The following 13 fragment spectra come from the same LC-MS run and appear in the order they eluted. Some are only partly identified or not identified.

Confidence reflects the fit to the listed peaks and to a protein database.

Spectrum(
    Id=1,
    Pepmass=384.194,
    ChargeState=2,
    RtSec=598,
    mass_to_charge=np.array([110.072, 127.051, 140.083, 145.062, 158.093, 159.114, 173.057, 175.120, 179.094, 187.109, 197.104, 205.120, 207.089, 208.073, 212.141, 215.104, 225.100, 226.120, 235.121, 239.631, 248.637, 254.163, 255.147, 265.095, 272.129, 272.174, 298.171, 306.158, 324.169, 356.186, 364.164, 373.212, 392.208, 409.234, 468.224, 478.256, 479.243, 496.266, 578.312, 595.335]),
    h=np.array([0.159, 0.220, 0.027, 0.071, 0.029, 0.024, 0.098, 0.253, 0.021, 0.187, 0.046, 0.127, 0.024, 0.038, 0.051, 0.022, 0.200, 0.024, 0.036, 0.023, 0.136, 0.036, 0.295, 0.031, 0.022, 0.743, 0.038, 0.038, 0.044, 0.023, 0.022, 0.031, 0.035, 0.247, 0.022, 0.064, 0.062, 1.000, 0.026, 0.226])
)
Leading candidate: GDVSHPR (0.99)
PTMs: none
Chemical formula: C31H50N12O11
Calculated mass: 766.3722 Da
Bond coverage: 5 of 6
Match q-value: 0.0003
Taxon: Drosophila melanogaster
Peak assignments: imm(H) = 110.072 | a2 = 145.062 | y1-NH3 = 158.093 | int VS-CO = 159.114 | b2 = 173.057 | y1 = 175.120 | int VS = 187.109 | int SH-CO = 197.104 | int SH-H2O = 207.089 | int DV = 215.104 | int SH = 225.100 | int HP = 235.121 | y4-H2O(2+) = 239.631 | y4(2+) = 248.637 | y2-H2O = 254.163 | y2-NH3 = 255.147 | b3 = 272.129 | y2 = 272.174 | y5(2+) = 298.171 | int VSH-H2O = 306.158 | int VSH = 324.169 | y3-NH3 = 392.208 | y3 = 409.234 | y4-H2O = 478.256 | y4-NH3 = 479.243 | y4 = 496.266 | y5-NH3 = 578.312 | y5 = 595.335

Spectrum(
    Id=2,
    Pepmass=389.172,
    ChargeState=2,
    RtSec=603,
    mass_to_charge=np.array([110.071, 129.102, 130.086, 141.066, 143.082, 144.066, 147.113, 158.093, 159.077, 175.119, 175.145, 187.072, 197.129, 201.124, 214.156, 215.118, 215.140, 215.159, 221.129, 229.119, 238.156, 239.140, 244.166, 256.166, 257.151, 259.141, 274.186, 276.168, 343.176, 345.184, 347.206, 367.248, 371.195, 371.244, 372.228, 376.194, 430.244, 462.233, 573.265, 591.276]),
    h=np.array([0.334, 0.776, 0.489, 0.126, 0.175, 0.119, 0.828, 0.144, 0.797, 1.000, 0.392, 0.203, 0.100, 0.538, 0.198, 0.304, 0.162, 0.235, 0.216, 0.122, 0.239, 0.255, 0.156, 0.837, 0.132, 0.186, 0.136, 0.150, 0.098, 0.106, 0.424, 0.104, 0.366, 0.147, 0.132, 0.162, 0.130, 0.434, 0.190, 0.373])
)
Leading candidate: DAEDATR (0.99)
PTMs: none
Chemical formula: C29H48N10O15
Calculated mass: 776.3301 Da
Bond coverage: 5 of 6
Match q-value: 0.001
Peak assignments: y1-NH3 = 158.093 | a2 = 159.077 | y1 = 175.119 | b2 = 187.072 | y2-NH3 = 259.141 | y2 = 276.168 | y3 = 347.206 | y4 = 462.233 | y5-H2O = 573.265 | y5 = 591.276

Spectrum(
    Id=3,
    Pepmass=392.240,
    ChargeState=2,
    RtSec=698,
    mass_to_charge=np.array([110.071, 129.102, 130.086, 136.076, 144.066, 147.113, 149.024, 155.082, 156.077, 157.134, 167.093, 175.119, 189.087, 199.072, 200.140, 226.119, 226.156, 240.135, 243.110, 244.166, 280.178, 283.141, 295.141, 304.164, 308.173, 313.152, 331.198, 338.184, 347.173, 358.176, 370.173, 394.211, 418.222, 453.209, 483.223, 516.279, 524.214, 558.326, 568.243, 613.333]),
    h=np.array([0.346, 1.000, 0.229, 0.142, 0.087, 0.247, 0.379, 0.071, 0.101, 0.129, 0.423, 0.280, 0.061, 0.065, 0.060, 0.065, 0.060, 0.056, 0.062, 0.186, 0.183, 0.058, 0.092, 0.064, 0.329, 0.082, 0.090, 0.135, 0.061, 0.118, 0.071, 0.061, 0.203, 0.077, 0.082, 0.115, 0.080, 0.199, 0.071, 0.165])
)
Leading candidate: PKNTVPK (0.60)
Peak assignments: y1-H2O = 129.102 | y1-NH3 = 130.086 | y1 = 147.113 | b2 = 226.156 | y2 = 244.166 | y5 = 558.326

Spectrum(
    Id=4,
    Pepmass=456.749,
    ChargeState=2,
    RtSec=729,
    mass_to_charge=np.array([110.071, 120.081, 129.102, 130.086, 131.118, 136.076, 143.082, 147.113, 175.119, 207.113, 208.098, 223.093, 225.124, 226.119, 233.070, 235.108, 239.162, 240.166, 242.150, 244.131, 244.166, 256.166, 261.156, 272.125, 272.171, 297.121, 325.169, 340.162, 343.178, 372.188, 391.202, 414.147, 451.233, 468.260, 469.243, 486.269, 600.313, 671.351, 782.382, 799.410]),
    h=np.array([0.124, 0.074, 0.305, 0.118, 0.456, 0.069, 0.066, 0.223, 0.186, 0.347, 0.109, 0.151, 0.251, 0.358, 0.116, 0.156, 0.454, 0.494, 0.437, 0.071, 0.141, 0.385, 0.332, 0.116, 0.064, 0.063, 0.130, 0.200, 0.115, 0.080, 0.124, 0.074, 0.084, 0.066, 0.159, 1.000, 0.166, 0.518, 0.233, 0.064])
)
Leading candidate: LQANPQNK (0.99)
PTMs: none
Chemical formula: C38H65N13O13
Calculated mass: 911.4825 Da
Bond coverage: 6 of 7
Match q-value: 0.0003
Taxon: Drosophila melanogaster
Peak assignments: y1-H2O = 129.102 | y1-NH3 = 130.086 | y1 = 147.113 | b2-NH3 = 225.124 | int PQ = 226.119 | b2 = 242.150 | y2-NH3 = 244.131 | y2 = 261.156 | int NPQ = 340.162 | y3-NH3 = 372.188 | y4-H2O = 468.260 | y4-NH3 = 469.243 | y4 = 486.269 | y5 = 600.313 | y6 = 671.351 | y7-NH3 = 782.382 | y7 = 799.410

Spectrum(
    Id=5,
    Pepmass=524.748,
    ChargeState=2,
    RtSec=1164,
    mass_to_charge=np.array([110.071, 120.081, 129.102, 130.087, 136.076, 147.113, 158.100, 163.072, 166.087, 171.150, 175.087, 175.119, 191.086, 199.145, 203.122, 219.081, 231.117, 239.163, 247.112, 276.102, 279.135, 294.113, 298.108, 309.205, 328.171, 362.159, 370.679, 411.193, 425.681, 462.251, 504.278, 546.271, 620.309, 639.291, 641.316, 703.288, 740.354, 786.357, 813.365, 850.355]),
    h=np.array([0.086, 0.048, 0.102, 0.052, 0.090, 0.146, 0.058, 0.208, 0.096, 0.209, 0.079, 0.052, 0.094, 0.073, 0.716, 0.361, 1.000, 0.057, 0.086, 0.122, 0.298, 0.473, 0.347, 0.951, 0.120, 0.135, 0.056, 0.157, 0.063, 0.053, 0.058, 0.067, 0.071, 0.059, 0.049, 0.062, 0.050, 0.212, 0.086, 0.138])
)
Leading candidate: VVFDEHM[+15.9949]R (0.90)
PTMs: oxidation on M7
Chemical formula: C45H69N13O14S
Calculated mass: 1047.4808 Da
Bond coverage: 3 of 7
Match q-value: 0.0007
Taxon: Drosophila melanogaster
Peak assignments: imm(H) = 110.071 | imm(F) = 120.081 | a2 = 171.150 | y1 = 175.119 | b2 = 199.145 | y6(2+) = 425.681 | y5-CH4SO = 639.291 | y5 = 703.288 | y6-CH4SO = 786.357 | y6 = 850.355

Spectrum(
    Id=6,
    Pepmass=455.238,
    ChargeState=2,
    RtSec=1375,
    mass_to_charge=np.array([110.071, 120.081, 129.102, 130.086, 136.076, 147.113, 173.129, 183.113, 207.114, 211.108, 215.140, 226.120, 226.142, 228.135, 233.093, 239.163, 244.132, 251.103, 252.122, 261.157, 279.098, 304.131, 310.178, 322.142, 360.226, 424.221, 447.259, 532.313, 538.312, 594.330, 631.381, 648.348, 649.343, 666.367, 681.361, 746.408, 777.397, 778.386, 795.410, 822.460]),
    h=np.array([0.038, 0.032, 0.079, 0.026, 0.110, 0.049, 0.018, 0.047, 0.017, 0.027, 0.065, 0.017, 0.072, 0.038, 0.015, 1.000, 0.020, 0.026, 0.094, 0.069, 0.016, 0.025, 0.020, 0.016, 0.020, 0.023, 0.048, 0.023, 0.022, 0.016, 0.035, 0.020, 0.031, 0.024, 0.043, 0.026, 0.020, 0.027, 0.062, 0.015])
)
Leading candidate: YDVGQSLK (0.90)
PTMs: none
Chemical formula: C40H64N10O14
Calculated mass: 908.4603 Da
Bond coverage: 4 of 7
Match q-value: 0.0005
Taxon: Drosophila melanogaster
Peak assignments: y1-H2O = 129.102 | y1-NH3 = 130.086 | imm(Y) = 136.076 | y1 = 147.113 | a2 = 251.103 | b2 = 279.098 | y5 = 532.313 | y6 = 631.381 | y7 = 746.408

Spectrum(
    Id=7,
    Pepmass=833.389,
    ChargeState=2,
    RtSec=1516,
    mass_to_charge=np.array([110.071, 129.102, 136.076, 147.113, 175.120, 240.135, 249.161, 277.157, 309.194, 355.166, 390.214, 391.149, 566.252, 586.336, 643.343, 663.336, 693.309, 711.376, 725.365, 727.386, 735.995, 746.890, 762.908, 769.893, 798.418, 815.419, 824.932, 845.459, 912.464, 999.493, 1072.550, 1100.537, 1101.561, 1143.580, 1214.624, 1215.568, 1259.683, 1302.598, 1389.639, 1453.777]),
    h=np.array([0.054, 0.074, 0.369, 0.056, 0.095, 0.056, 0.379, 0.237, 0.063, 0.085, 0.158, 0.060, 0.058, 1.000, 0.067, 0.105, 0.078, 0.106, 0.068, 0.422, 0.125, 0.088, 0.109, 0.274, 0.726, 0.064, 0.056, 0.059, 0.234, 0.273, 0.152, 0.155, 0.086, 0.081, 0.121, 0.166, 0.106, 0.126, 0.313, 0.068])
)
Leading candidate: YLSSDTSNPDPVGSAR (0.99)
PTMs: none
Chemical formula: C69H108N20O28
Calculated mass: 1664.7642 Da
Bond coverage: 10 of 15
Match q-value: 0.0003
Taxon: Drosophila melanogaster
Peak assignments: imm(Y) = 136.076 | y1 = 175.120 | a2 = 249.161 | b2 = 277.157 | y4 = 390.214 | int SSDT = 391.149 | b5 = 566.252 | y6 = 586.336 | y8 = 798.418 | y9 = 912.464 | y10 = 999.493 | y11 = 1100.537 | y12 = 1215.568 | y13 = 1302.598 | y14 = 1389.639

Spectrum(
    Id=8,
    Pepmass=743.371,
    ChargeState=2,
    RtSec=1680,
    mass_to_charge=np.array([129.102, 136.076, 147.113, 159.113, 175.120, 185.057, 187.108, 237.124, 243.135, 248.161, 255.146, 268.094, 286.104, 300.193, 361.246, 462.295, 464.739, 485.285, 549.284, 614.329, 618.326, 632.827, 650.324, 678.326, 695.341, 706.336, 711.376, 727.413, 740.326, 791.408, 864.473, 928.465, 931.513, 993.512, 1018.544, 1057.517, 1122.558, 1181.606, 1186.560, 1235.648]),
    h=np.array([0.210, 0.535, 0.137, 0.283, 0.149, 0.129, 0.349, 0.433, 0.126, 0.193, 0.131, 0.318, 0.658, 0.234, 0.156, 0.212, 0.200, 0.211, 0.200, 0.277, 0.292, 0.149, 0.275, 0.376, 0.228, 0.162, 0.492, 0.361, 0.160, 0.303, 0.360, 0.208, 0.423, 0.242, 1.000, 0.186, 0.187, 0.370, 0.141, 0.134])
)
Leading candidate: SVLEEHIEGGM[+15.9949]LR (0.99)
PTMs: oxidation on M11
Chemical formula: C62H104N18O22S
Calculated mass: 1484.7293 Da
Bond coverage: 8 of 12
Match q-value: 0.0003
Taxon: Drosophila melanogaster
Peak assignments: a2 = 159.113 | y1 = 175.120 | b2 = 187.108 | b3 = 300.193 | y8(2+) = 464.739 | y5-CH4SO = 485.285 | y5 = 549.284 | y6-CH4SO = 614.329 | y11-CH4SO(2+) = 618.326 | y11(2+) = 650.324 | y6 = 678.326 | b6 = 695.341 | prec-CH4SO(2+) = 711.376 | y7-CH4SO = 727.413 | y7 = 791.408 | y8-CH4SO = 864.473 | y8 = 928.465 | y9-CH4SO = 993.512 | y9 = 1057.517 | y10-CH4SO = 1122.558 | y10 = 1186.560 | y11-CH4SO = 1235.648

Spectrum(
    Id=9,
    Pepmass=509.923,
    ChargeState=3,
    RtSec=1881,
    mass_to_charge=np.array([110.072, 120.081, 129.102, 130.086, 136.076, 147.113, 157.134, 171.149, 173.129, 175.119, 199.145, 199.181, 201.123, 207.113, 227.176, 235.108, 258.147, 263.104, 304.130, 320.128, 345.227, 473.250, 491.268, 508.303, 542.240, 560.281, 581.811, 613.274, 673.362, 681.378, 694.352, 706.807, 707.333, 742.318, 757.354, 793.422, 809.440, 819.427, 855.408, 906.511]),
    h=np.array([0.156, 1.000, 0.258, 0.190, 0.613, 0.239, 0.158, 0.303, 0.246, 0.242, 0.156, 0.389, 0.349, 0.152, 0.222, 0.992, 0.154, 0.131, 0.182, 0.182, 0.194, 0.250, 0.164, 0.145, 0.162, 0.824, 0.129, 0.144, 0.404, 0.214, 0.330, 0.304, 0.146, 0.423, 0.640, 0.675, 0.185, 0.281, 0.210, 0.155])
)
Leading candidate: HAAFDAELLSNSPR (0.99)
PTMs: none
Chemical formula: C66H102N20O22
Calculated mass: 1526.7478 Da
Bond coverage: 7 of 13
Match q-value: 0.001
Taxon: Drosophila melanogaster
Peak assignments: imm(H) = 110.072 | imm(F) = 120.081 | y1 = 175.119 | y4 = 473.250 | b5 = 542.240 | y5 = 560.281 | b6 = 613.274 | y6 = 673.362 | b7 = 742.318 | b8 = 855.408

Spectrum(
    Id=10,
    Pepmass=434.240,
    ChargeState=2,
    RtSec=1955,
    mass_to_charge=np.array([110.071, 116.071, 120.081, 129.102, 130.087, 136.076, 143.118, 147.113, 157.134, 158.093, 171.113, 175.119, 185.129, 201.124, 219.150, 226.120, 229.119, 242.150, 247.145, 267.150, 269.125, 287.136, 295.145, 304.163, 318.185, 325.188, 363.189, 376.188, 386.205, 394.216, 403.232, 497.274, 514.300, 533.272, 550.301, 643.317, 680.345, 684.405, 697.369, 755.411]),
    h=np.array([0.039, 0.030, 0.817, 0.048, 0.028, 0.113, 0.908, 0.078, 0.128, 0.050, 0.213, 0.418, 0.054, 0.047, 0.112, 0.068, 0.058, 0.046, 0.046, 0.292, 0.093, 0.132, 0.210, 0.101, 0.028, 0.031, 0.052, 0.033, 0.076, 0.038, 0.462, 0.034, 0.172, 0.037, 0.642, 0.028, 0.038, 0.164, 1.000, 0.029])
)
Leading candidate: AVFFVER (0.99)
PTMs: none
Chemical formula: C42H62N10O10
Calculated mass: 866.4650 Da
Bond coverage: 5 of 6
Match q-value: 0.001
Taxon: Drosophila melanogaster
Peak assignments: imm(F) = 120.081 | a2 = 143.118 | y1-NH3 = 158.093 | b2 = 171.113 | y1 = 175.119 | int VE-CO = 201.124 | int VF-CO = 219.150 | int VE = 229.119 | int VF = 247.145 | int FF-CO = 267.150 | y2-NH3 = 287.136 | int FF = 295.145 | y2 = 304.163 | b3 = 318.185 | int FVE = 376.188 | y3-NH3 = 386.205 | int VFF = 394.216 | y3 = 403.232 | y4-NH3 = 533.272 | y4 = 550.301 | y5-NH3 = 680.345 | y5 = 697.369

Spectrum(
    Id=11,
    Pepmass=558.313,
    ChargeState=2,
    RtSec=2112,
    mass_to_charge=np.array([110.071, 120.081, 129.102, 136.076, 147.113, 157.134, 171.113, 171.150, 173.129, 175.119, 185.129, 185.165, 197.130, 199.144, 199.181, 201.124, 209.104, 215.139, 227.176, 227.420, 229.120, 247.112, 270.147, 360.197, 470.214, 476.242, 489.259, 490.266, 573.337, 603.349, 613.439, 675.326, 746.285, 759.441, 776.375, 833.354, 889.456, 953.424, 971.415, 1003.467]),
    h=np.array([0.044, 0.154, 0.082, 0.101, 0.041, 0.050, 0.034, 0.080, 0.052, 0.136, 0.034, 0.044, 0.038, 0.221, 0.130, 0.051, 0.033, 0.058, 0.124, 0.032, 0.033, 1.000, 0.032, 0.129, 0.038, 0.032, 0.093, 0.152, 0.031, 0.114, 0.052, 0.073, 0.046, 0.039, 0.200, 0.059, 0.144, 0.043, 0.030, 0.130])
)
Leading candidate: LLITADGAWR (0.99)
PTMs: none
Chemical formula: C51H82N14O14
Calculated mass: 1114.6135 Da
Bond coverage: 5 of 9
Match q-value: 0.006
Taxon: Drosophila melanogaster
Peak assignments: y1 = 175.119 | a2 = 199.181 | b2 = 227.176 | y4 = 489.259 | y6 = 675.326 | y7 = 776.375 | y8 = 889.456

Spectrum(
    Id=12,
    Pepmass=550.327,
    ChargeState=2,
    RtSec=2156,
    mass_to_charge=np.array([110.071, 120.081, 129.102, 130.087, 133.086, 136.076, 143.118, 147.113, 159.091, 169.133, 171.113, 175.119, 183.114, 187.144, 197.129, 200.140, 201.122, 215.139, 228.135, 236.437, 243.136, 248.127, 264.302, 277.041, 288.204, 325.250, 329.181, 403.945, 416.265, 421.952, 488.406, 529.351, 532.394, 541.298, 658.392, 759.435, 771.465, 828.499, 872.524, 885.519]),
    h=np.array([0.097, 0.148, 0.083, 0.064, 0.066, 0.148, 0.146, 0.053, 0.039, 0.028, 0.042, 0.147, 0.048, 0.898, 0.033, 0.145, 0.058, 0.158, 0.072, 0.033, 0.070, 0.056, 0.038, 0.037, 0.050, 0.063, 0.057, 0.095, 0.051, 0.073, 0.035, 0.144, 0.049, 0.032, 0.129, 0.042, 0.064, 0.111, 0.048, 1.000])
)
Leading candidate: TLGGLEIQLR (0.99)
PTMs: none
Chemical formula: C48H86N14O15
Calculated mass: 1098.6397 Da
Bond coverage: 8 of 9
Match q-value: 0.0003
Peak assignments: int LG-CO = 143.118 | int LG = 171.113 | y1 = 175.119 | a2 = 187.144 | b2-H2O = 197.129 | b2 = 215.139 | int LGG = 228.135 | int LE = 243.136 | y2 = 288.204 | b4 = 329.181 | y3 = 416.265 | y4 = 529.351 | y5 = 658.392 | y6 = 771.465 | y7 = 828.499 | y8 = 885.519

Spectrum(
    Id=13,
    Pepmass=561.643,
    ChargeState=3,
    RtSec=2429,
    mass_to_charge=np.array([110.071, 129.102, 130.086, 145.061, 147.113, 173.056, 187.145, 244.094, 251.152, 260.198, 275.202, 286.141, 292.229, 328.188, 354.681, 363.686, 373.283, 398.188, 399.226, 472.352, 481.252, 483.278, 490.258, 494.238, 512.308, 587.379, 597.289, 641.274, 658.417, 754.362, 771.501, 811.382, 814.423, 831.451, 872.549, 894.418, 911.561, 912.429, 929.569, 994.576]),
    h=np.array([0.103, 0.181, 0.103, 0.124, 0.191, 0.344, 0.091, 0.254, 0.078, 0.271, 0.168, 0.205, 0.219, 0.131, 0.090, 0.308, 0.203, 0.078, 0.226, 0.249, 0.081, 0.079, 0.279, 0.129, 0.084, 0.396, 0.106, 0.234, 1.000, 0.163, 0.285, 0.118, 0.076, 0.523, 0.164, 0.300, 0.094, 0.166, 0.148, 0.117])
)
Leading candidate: DGALHM[+15.9949]IGTLADVLLK (0.99)
PTMs: oxidation on M6
Chemical formula: C74H127N19O23S
Calculated mass: 1681.9073 Da
Bond coverage: 13 of 15
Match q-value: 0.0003
Taxon: Drosophila melanogaster
Peak assignments: imm(H) = 110.071 | y1-H2O = 129.102 | y1-NH3 = 130.086 | a2 = 145.061 | y1 = 147.113 | b2 = 173.056 | y3(2+) = 187.145 | b3 = 244.094 | int LH = 251.152 | y2 = 260.198 | int ADV = 286.141 | int DVL = 328.188 | y3 = 373.283 | int LHM[+15.9949] = 398.188 | int LADV = 399.226 | y4 = 472.352 | b5 = 494.238 | y5 = 587.379 | b12-H2O(2+) = 597.289 | b6 = 641.274 | y6 = 658.417 | b7 = 754.362 | y7 = 771.501 | b8 = 811.382 | y8 = 872.549 | b9-H2O = 894.418 | y9-H2O = 911.561 | b9 = 912.429 | y9 = 929.569

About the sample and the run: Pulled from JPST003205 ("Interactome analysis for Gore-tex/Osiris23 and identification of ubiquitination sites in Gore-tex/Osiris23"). The sample was taken from Drosophila melanogaster. S2 cells transfected with HA- or Flag-tagged Gox; RIPA lysis; immunoprecipitation with antibody magnetic beads; digestion; nanoLC C18 with LTQ-Orbitrap Velos Pro (CID, experiment 1) or Orbitrap Eclipse with Aurora column (HCD, experiments 2-3), data-dependent. Sample conditions: strain: Schneider 2 (S2) cells; material: cultured cells; medium: Sf-900II serum-free medium. Digested with trypsin.